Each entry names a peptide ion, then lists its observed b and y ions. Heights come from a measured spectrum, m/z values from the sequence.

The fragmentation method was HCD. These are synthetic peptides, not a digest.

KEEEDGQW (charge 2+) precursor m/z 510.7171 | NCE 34
[
m/z: 205.097 | I: 100.00 | assignment: y1
m/z: 258.145 | I: 13.32 | assignment: b2
m/z: 316.132 | I: 57.18 | assignment: b5++
m/z: 333.156 | I: 2.85 | assignment: y2
m/z: 344.643 | I: 0.91 | assignment: b6++
m/z: 387.187 | I: 19.26 | assignment: b3
m/z: 516.230 | I: 20.73 | assignment: b4
m/z: 631.257 | I: 37.72 | assignment: b5
m/z: 634.247 | I: 2.65 | assignment: y5
m/z: 688.278 | I: 21.29 | assignment: b6
m/z: 763.289 | I: 3.19 | assignment: y6
m/z: 816.337 | I: 51.71 | assignment: b7
]

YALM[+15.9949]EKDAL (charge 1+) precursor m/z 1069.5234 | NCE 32
[
m/z: 235.108 | I: 75.78 | assignment: b2
m/z: 348.192 | I: 100.00 | assignment: b3
m/z: 446.261 | I: 83.94 | assignment: y4
m/z: 495.227 | I: 51.12 | assignment: b4
m/z: 575.304 | I: 31.47 | assignment: y5
m/z: 624.270 | I: 30.42 | assignment: b5
m/z: 722.339 | I: 34.91 | assignment: y6
m/z: 752.365 | I: 17.18 | assignment: b6
m/z: 835.423 | I: 24.44 | assignment: y7
m/z: 867.392 | I: 70.12 | assignment: b7
m/z: 906.460 | I: 9.75 | assignment: y8
m/z: 938.429 | I: 43.26 | assignment: b8
]

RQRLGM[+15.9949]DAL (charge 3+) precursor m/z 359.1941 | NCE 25
[
m/z: 132.102 | I: 9.77 | assignment: y1
m/z: 203.139 | I: 0.37 | assignment: y2
m/z: 221.138 | I: 0.43 | assignment: b3++
m/z: 306.190 | I: 6.45 | assignment: b5++
m/z: 379.708 | I: 6.74 | assignment: b6++
m/z: 437.222 | I: 100.00 | assignment: b7++
m/z: 472.740 | I: 24.02 | assignment: b8++
]